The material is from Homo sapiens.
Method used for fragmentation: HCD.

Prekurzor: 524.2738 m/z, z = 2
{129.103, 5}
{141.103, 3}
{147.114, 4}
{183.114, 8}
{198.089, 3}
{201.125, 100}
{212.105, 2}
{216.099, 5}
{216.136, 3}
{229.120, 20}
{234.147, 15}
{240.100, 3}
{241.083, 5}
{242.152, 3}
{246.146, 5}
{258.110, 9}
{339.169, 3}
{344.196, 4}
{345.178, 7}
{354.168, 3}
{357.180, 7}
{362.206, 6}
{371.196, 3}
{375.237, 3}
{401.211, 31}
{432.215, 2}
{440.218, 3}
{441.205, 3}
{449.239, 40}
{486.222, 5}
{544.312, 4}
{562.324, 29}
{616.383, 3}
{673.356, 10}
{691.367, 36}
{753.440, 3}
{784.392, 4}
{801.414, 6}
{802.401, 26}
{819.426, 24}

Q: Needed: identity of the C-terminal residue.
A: Lysine, K.

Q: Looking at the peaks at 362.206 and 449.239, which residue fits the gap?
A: The two peaks differ by 87.033; this matches serine (S), residue mass 87.032.

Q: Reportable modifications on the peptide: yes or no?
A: The answer is no.

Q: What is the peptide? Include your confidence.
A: DLQELSQSK
Match probability: 99%
Other contenders: nothing close

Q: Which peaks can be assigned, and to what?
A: 129.103 is y1-H2O; 147.114 is y1; 198.089 is internal-SQ-H2O; 201.125 is a2; 216.099 is internal-SQ; 216.136 is y2-H2O; 229.120 is b2; 234.147 is y2; 240.100 is internal-QE-H2O; 242.152 is internal-LQ; 258.110 is internal-QE; 339.169 is b3-H2O; 344.196 is y3-H2O; 345.178 is y3-NH3; 357.180 is b3; 362.206 is y3; 371.196 is internal-LQE; 401.211 is y7-H2O++; 432.215 is y4-NH3; 449.239 is y4; 486.222 is b4; 544.312 is y5-H2O; 562.324 is y5; 673.356 is y6-H2O; 691.367 is y6; 801.414 is y7-H2O; 802.401 is y7-NH3; 819.426 is y7